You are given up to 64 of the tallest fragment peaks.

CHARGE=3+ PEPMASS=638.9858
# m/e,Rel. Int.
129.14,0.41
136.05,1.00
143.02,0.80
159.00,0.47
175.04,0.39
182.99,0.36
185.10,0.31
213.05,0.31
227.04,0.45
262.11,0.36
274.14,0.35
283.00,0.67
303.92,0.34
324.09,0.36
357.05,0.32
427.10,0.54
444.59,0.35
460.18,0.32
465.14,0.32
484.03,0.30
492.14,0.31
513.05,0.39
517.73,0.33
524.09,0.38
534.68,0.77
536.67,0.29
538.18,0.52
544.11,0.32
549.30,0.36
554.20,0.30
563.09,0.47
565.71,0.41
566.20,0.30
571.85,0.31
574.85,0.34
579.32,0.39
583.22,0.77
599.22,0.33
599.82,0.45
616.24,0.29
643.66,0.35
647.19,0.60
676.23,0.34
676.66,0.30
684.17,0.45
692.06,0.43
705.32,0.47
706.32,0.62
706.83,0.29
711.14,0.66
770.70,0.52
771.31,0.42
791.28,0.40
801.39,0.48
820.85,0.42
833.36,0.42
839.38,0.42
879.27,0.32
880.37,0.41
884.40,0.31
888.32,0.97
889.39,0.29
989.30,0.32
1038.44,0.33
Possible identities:
1. VPPDIDVSGFPDSEVVSR [0.90]
Elemental formula: C84H131N21O30 | Precursor error: -0.8 ppm | Share of listed intensity explained: 14% | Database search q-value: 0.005 | Source protein: FHA domain containing protein (Tery_0534, Q118T8) | Residues: 196-213 | Neutral mass: 1913.936 Da
Labelled peaks: 175.04 y1, 262.11 y2, 460.18 y4, 676.23 y6, 791.28 y7, 888.32 y8, 880.37 b9, 563.09 b11 2+, 889.39 y8 isotope

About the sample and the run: The analysed material came from Trichodesmium erythraeum IMS101. Experimental condition: strain: IMS101. Protein cleavage by trypsin. The spectra were recorded on Orbitrap Fusion. Fragments were measured at unit resolution, so match them within 0.5 m/z.